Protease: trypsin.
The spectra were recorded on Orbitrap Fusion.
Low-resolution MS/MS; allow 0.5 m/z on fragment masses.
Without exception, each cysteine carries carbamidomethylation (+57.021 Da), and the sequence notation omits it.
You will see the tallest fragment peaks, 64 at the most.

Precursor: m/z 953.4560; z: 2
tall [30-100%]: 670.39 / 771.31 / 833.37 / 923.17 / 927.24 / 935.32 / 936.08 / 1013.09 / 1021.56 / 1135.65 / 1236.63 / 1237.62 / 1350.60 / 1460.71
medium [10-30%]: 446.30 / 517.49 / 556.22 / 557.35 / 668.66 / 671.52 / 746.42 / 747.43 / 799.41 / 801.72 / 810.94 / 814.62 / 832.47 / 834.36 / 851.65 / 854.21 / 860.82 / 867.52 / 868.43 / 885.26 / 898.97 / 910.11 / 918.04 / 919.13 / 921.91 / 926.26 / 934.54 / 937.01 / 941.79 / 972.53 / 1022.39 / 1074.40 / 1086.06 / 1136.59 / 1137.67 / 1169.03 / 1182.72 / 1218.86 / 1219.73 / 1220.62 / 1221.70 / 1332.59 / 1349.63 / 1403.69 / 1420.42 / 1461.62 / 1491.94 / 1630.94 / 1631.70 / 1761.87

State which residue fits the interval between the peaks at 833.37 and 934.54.
The observed gap, 101.17, agrees with the residue mass of threonine (T), 101.05.

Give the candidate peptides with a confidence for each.
1) DAVEAALTNSTSDNAGLEK (confidence 0.99)

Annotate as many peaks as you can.
y4 = 446.30; y5 +A = 517.49; y7 +DN = 746.42; y8 +S = 833.37; y9 +T = 934.54; y10 +S = 1021.56; y11 +N = 1135.65; y12 +T = 1236.63; y13 +L = 1349.63; y16^2+ +EAA = 810.94; b6 = 557.35; b7 +L = 670.39; b8 +T = 771.31; b10 +NS = 972.53; b15 = 1460.71; b17 +GL = 1630.94; y14-17 = 1403.69; y17-18^2+ = 851.65; b9-18 = 867.52; b7 isotope = 671.52; y8 isotope = 834.36; y10 isotope = 1022.39; y11 isotope = 1136.59; y12 isotope = 1237.62; b15 isotope = 1461.62

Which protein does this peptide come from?
Uncharacterized protein (KP509_03G093400, A0A8T2V9T8), residues 94 to 112.

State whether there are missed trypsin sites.
Missed sites: 0.

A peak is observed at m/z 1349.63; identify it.
m/z 1349.63 is identified as y13, representing the last 13 residues (LTNSTSDNAGLEK), charge 1+.

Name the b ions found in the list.
b6, b7, b8, b10, b15 and b17.